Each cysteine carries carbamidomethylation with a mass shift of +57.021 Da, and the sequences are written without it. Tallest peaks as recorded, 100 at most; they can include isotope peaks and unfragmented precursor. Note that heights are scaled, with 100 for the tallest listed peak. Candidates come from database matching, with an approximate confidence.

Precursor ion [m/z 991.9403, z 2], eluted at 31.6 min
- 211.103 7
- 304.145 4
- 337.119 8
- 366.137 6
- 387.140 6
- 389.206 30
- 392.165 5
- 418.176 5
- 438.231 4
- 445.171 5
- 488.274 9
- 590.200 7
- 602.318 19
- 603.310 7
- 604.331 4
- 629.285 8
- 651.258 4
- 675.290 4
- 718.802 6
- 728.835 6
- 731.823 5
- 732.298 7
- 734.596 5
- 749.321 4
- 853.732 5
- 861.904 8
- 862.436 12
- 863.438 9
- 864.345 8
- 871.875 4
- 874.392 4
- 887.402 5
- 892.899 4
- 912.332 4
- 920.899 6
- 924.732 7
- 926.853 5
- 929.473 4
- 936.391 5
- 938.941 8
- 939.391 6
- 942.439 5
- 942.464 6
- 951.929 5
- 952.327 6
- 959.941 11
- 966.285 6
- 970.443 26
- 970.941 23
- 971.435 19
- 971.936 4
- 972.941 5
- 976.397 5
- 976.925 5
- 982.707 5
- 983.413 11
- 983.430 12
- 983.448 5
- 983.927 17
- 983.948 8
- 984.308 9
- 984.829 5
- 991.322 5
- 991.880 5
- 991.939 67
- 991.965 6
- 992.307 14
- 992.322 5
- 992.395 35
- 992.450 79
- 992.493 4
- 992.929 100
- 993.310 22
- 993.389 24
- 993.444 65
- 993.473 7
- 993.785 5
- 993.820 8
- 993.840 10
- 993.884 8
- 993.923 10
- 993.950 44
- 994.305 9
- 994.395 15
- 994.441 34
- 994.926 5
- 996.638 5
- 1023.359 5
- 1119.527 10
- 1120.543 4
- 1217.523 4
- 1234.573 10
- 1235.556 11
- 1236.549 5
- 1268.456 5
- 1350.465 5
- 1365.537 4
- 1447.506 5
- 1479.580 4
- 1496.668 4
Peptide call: MSMK[+43.0058]EVDEQM[+15.9949]LNVQNK
Estimated confidence: very low
Observed mass: 1981.866 Da
Fragment assignments: 389.21 [y3]; 488.27 [y4]; 602.32 [y5]; 731.82 [y12^2+]; 732.30 [b6-NH3]; 749.32 [b6]; 862.44 [y7]; 863.44 [y7 isotope]; 864.35 [b7]; 874.39 [y14-NH3^2+]; 959.94 [parent-CH4SO^2+]; 983.43 [parent-NH3^2+]; 983.93 [parent-NH3^2+ isotope]; 991.94 [parent^2+]; 1119.53 [y9]; 1217.52 [y10-NH3]; 1234.57 [y10]

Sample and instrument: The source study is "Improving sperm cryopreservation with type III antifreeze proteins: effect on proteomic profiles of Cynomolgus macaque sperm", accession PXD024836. The sample: organism: Macaca fascicularis; material: sperm. Peptides were generated by digestion with trypsin. Spectra were acquired on timsTOF Pro.